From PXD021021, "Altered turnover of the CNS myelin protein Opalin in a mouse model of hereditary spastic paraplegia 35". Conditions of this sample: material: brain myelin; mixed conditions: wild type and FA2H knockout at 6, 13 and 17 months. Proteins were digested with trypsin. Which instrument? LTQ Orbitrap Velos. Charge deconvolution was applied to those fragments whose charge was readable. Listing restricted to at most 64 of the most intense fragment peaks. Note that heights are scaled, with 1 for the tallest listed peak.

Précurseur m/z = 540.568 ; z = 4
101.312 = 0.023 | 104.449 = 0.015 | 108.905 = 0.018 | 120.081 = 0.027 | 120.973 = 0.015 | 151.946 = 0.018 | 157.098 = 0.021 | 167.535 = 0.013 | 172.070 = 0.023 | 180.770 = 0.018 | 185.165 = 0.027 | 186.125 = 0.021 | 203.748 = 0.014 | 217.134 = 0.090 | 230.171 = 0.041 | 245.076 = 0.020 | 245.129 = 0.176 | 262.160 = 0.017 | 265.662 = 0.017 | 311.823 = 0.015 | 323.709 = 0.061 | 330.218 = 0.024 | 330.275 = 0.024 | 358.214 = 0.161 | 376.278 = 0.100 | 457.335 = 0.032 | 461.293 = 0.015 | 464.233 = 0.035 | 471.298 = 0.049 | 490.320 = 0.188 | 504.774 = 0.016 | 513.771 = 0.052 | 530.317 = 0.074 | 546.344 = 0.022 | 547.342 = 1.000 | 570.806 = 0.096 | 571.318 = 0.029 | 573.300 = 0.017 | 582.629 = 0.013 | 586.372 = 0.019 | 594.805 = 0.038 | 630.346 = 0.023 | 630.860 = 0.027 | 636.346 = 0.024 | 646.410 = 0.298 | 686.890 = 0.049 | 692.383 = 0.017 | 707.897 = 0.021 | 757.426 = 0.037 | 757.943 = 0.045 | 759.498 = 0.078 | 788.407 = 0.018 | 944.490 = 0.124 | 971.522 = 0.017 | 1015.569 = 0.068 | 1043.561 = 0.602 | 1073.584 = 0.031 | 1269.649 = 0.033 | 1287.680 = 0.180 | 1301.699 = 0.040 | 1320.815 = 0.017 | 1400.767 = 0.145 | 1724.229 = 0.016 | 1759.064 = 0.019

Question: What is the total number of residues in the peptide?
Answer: Peptide length = 15 residues.

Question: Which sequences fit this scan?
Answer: VK[+229.1629]EDENVPFLLVGNK[+229.1629]
Certainty: high

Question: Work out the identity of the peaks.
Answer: {"547.342": "y3+", "1043.561": "b7+", "646.410": "y4+", "490.320": "y2+", "1287.680": "b9+", "245.129": "int(PF)", "358.214": "int(PFL)", "1400.767": "b10+", "944.490": "b6+", "376.278": "y1+", "570.806": "b8++", "217.134": "int(PF-CO)", "759.498": "y5+", "530.317": "y3-NH3+", "1015.569": "a7+", "323.709": "y4++", "513.771": "b7-NH3++", "471.298": "int(PFLL)", "230.171": "whole tag", "757.426": "b11++", "464.233": "b6-NH3++", "457.335": "b2+", "120.081": "immonium F", "172.070": "int(GN)", "157.098": "int(VG)", "245.076": "int(ED)", "586.372": "b3+", "265.662": "y3-NH3++"}

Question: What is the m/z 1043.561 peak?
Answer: m/z: 1043.561 | Ion: b7+ | Description: the first 7 residues (VKEDENV), charge 1+